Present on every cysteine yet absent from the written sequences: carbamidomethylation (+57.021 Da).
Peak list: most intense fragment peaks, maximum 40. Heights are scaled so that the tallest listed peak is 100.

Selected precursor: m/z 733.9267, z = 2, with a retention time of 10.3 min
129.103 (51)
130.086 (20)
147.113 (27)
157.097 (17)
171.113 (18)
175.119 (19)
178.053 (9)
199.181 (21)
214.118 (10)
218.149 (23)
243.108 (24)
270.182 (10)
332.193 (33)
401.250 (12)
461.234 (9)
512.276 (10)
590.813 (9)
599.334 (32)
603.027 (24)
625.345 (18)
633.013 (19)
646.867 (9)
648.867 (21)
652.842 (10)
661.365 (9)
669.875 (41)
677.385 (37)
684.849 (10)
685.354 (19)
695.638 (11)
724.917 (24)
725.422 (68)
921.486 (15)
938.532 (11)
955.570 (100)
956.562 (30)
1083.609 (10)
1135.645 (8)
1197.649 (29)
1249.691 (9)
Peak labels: 147.113 is y1, 218.149 is y2, 332.193 is y3, 461.234 is y4, 955.570 is y8, 1083.609 is y9, 1197.649 is y10, 599.334 is y10 2+, 648.867 is y11 2+, 677.385 is y12 2+, 171.113 is b2, 270.182 is b3, 512.276 is b5, 1135.645 is b10, 1249.691 is b11, 625.345 is b11 2+, 129.103 is y1-H2O, 130.086 is y1-NH3, 938.532 is y8-NH3, 590.813 is y10-NH3 2+, 724.917 is precursor-H2O 2+, 725.422 is precursor-NH3 2+, 157.097 is internal GV, 214.118 is internal VN, 243.108 is internal NQ
Likeliest peptide: IGVNQPKRIENAK (99%)
Mods: none; Formula: C63H111N21O19; Share of listed intensity explained: 71%; Precursor neutral mass: 1465.839 Da

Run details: The sample was obtained from Homo sapiens. The sample: material: ejaculated spermatozoa. Enzyme used for proteolysis: trypsin. Fragmentation | HCD.